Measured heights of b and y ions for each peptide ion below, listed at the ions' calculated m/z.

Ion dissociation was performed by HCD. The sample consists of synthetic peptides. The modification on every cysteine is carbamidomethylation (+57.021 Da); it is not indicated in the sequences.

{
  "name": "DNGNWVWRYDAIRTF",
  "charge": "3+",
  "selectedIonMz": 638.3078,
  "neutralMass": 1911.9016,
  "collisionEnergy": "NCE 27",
  "peakList": [[614.317,999,"y9 2+"],[663.851,949,"y10 2+"],[842.423,944,"y13 2+"],[756.891,667,"y11 2+"],[813.912,312,"y12 2+"],[521.277,241,"y8 2+"],[230.077,207,"b2"],[166.086,201,"y1"],[607.356,170,"y5"],[722.383,86,"y6"],[885.446,71,"y7"],[401.142,61,"b4"],[287.099,58,"b3"],[536.319,49,"y4"]]
}

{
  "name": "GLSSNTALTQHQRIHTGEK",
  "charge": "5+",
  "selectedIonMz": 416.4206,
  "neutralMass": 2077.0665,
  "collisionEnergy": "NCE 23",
  "peakList": [[483.264,999,"y12 3+"],[506.943,350,"y13 3+"],[667.850,343,"y11 2+"],[445.569,279,"y11 3+"],[724.392,174,"y12 2+"],[171.113,173,"b2"],[553.297,151,"y9 2+"],[578.640,144,"y15 3+"],[617.326,134,"y10 2+"],[759.910,128,"y13 2+"],[540.625,122,"y14 3+"],[601.647,98,"b17 3+"],[560.267,70,"b6"],[484.767,61,"y8 2+"],[147.113,46,"y1"],[434.225,38,"y4"],[607.650,31,"y16 3+"],[411.886,30,"y10 3+"],[258.145,28,"b3"],[369.200,23,"y9 3+"],[459.220,22,"b5"],[571.283,20,"y5"],[810.434,20,"y14 2+"],[420.738,9,"y7 2+"],[333.177,9,"y3"]]
}

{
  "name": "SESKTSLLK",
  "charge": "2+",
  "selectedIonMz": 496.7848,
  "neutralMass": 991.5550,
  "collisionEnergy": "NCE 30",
  "peakList": [[776.488,999,"y7"],[147.113,732,"y1"],[388.747,648,"y7 2+"],[217.082,630,"b2"],[561.361,454,"y5"],[733.373,277,"b7"],[260.197,246,"y2"],[689.456,193,"y6"],[846.457,156,"b8"],[460.313,116,"y4"],[453.269,97,"y8 2+"],[620.289,85,"b6"],[304.114,52,"b3"],[533.257,47,"b5"],[345.231,26,"y6 2+"],[373.281,25,"y3"],[905.530,18,"y8"]]
}